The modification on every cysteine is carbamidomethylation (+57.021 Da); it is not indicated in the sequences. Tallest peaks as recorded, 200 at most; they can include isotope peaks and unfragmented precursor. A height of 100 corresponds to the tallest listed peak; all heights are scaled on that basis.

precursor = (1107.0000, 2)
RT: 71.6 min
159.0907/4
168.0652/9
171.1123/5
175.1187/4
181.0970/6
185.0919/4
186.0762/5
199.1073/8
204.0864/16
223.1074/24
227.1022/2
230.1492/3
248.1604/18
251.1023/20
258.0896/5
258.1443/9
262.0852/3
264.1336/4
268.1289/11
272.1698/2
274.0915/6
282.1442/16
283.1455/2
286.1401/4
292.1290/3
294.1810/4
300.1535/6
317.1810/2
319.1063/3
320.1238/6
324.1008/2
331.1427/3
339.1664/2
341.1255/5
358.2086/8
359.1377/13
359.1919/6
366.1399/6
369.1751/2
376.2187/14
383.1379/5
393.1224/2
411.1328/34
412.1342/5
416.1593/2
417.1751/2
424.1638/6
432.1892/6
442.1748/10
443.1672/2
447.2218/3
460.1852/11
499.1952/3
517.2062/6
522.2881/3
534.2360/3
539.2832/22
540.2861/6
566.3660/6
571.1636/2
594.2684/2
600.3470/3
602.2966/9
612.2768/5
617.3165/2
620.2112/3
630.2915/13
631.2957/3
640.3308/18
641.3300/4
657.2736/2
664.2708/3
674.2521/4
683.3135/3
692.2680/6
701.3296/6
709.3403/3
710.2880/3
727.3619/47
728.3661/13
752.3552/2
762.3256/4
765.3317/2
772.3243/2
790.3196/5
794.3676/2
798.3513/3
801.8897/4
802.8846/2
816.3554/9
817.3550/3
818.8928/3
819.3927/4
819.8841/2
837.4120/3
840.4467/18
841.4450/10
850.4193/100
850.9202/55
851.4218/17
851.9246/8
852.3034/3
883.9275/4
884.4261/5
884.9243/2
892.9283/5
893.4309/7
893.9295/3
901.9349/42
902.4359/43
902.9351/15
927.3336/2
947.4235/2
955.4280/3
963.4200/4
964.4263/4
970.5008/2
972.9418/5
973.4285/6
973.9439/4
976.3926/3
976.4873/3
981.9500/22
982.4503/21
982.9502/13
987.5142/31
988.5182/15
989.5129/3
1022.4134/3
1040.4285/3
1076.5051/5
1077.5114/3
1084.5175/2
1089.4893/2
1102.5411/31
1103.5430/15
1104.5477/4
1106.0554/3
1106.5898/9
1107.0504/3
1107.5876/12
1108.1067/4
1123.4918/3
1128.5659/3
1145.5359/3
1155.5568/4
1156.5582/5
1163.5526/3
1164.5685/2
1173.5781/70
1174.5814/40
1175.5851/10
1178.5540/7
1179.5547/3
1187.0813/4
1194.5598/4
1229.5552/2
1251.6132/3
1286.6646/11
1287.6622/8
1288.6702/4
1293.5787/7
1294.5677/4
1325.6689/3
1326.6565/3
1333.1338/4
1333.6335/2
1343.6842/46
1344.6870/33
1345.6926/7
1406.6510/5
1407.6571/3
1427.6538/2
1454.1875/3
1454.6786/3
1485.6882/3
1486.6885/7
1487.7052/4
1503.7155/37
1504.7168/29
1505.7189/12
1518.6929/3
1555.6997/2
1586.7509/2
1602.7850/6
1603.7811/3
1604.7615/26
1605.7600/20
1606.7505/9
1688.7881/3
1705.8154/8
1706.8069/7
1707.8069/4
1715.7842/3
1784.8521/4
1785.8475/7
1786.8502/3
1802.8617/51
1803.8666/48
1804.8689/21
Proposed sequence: SYCPTTCGIADFLSTYQTK (very high)
Modifications: only the fixed ones | Chemical formula: C96H145N23O33S2 | Error: +1.7 ppm | Share of listed intensity explained: 68% | Protein match: Fibrinogen gamma chain (FGG, P02679) | Neutral mass: 2211.985 Da
What each peak is: 248.1604 -> y2+; 376.2187 -> y3+; 539.2832 -> y4+; 640.3308 -> y5+; 727.3619 -> y6+; 840.4467 -> y7+; 987.5142 -> y8+; 1102.5411 -> y9+; 1173.5781 -> y10+; 1286.6646 -> y11+; 1343.6842 -> y12+; 1503.7155 -> y13+; 752.3552 -> y13++; 1604.7615 -> y14+; 1705.8154 -> y15+; 1802.8617 -> y16+; 901.9349 -> y16++; 981.9500 -> y17++; 251.1023 -> b2+; 411.1328 -> b3+; 710.2880 -> b6+; 927.3336 -> b8+; 230.1492 -> y2-H2O+; 358.2086 -> y3-H2O+; 359.1919 -> y3-NH3+; 1156.5582 -> y10-NH3+; 1325.6689 -> y12-H2O+; 1486.6885 -> y13-NH3+; 1586.7509 -> y14-H2O+; 794.3676 -> y14-NH3++; 1688.7881 -> y15-NH3+; 1784.8521 -> y16-H2O+; 1785.8475 -> y16-NH3+; 892.9283 -> y16-H2O++; 972.9418 -> y17-H2O++; 973.4285 -> y17-NH3++; 393.1224 -> b3-H2O+; 692.2680 -> b6-H2O+; 852.3034 -> b7-H2O+; 1022.4134 -> b9-H2O+; 223.1074 -> a2+; 383.1379 -> a3+; 171.1123 -> GI internal; 181.0970 -> PT-H2O internal; 199.1073 -> PT internal; 258.0896 -> CP internal; 262.0852 -> TC internal; 264.1336 -> YQ-CO internal; 282.1442 -> PTT-H2O internal; 292.1290 -> YQ internal; 300.1535 -> PTT internal; 319.1063 -> TCG internal; 324.1008 -> YC internal; 331.1427 -> CGI internal; 341.1255 -> CPT-H2O internal; 359.1377 -> CPT internal; 432.1892 -> TCGI internal; 447.2218 -> IADF internal; 460.1852 -> CPTT internal; 517.2062 -> PTTCG internal; 630.2915 -> PTTCGI internal; 283.1455 -> PTT-H2O internal 13C; 412.1342 -> b3+ 13C; 540.2861 -> y4+ 13C; 631.2957 -> PTTCGI internal 13C; 641.3300 -> y5+ 13C; 728.3661 -> y6+ 13C; 841.4450 -> y7+ 13C; 893.4309 -> y16-H2O++ 13C; 893.9295 -> y16-H2O++ 13C2; 902.4359 -> y16++ 13C; 902.9351 -> y16++ 13C2; 982.4503 -> y17++ 13C; 982.9502 -> y17++ 13C2; 988.5182 -> y8+ 13C; 989.5129 -> y8+ 13C2; 1103.5430 -> y9+ 13C; 1104.5477 -> y9+ 13C2; 1174.5814 -> y10+ 13C; 1175.5851 -> y10+ 13C2; 1287.6622 -> y11+ 13C; 1288.6702 -> y11+ 13C2; 1344.6870 -> y12+ 13C; 1345.6926 -> y12+ 13C2; 1504.7168 -> y13+ 13C; 1505.7189 -> y13+ 13C2; 1605.7600 -> y14+ 13C; 1606.7505 -> y14+ 13C2; 1706.8069 -> y15+ 13C; 1707.8069 -> y15+ 13C2; 1786.8502 -> y16-NH3+ 13C; 1803.8666 -> y16+ 13C; 1804.8689 -> y16+ 13C2

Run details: Source organism: Homo sapiens. The sample: material: serum antibodies; extract: desmoglein affinity-purified (bound) fraction; method: LC-MS/MS, Q Exactive Plus. These are HCD spectra.